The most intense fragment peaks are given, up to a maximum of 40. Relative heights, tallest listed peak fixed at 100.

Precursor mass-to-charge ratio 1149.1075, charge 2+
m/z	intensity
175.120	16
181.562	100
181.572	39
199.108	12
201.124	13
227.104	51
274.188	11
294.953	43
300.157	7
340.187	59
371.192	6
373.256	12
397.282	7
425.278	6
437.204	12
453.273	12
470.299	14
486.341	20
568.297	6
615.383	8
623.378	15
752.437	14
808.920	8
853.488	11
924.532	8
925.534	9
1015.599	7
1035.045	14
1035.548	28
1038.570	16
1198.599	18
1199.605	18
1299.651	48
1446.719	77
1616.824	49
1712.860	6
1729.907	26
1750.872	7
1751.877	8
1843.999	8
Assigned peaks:
| m/z | ion |
|---|---|
| 175.120 | y1 |
| 199.108 | int PE-CO |
| 201.124 | a2 |
| 227.104 | int PE |
| 274.188 | y2 |
| 340.187 | int PEL |
| 373.256 | y3 |
| 397.282 | int LLK[+42.0106] |
| 437.204 | b4-H2O |
| 453.273 | int PELL |
| 486.341 | y4 |
| 568.297 | b5 |
| 615.383 | y5 |
| 623.378 | int PELLK[+42.0106] |
| 752.437 | y6 |
| 808.920 | y13++ |
| 853.488 | y7 |
| 924.532 | y8 |
| 925.534 | y8 isotope |
| 1035.045 | y17++ |
| 1035.548 | y17++ isotope |
| 1038.570 | y9 |
| 1198.599 | y10 |
| 1199.605 | y10 isotope |
| 1299.651 | y11 |
| 1446.719 | y12 |
| 1616.824 | y13 |
| 1729.907 | y14 |
Candidates:
  EVPELLK[+42.0106]FTC[+57.0215]NATHELVVR | confident, 99%
Modifications: acetylation on K7 and carbamidomethylation on C10
Precursor error: +5.2 ppm
Matched intensity: 71%
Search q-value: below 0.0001
Protein match: V-type proton ATPase catalytic subunit A (VMA1, P17255)
Protein positions: 349-367
Precursor neutral mass: 2296.200 Da

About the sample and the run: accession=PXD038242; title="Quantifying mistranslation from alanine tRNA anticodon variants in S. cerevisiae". The sample originates from Saccharomyces cerevisiae. Conditions of this sample: material: cells; medium: medium lacking leucine and uracil. Enzyme: trypsin. Precursors were fragmented using HCD; instrument: Orbitrap Eclipse.